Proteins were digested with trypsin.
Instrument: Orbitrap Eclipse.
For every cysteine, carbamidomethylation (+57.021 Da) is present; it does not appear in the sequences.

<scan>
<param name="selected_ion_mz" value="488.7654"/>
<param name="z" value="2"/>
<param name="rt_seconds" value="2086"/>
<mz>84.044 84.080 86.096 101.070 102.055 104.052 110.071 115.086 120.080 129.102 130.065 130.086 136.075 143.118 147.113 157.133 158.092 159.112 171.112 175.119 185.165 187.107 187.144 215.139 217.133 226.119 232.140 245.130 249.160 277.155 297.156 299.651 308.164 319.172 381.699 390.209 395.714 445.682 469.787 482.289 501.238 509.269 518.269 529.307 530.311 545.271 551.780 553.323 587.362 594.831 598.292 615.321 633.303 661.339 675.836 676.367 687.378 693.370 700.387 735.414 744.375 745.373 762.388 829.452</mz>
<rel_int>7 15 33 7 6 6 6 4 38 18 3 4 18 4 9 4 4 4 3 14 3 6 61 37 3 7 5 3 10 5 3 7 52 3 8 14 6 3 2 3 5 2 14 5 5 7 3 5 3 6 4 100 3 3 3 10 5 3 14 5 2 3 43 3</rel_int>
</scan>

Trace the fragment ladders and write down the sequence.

The neutral mass calculated from the precursor m/z 488.7654 and charge 2+ is 975.516 Da.

The y ions, taken from the C-terminus, build up from water plus a proton (19.018):
y1 175.119: +156.101 = R
y2 232.140: +57.021 = G
y3 319.172: +87.032 = S
y4 390.209: +71.037 = A
y5 518.269: +128.060 = Q
y6 615.321: +97.052 = P
y7 762.388: +147.067 = F
Remaining mass between the last y ion and MH+: 214.14 = a gap that fits L/I + T (order open)

Partial sequence: <gap 214.14>FPQASGR.

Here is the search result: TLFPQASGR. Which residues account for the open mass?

TL weighs 214.132, for the gap of 214.14.
Its calculated mass is 975.514 Da, and the precursor gives 975.516.

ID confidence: secure
Peak labels: 84.044 imm Q-NH3; 86.096 imm L/I; 101.070 imm Q; 120.080 imm F; 158.092 y(1)-NH3; 175.119 y(1); 187.144 a(2); 215.139 b(2); 217.133 internal FP-CO; 226.119 internal PQ; 232.140 y(2); 245.130 internal FP; 297.156 internal PQA; 299.651 y(6)-NH3(2+); 308.164 y(6)(2+); 319.172 y(3); 381.699 y(7)(2+); 390.209 y(4); 501.238 y(5)-NH3; 518.269 y(5); 598.292 y(6)-NH3; 615.321 y(6); 744.375 y(7)-H2O; 762.388 y(7)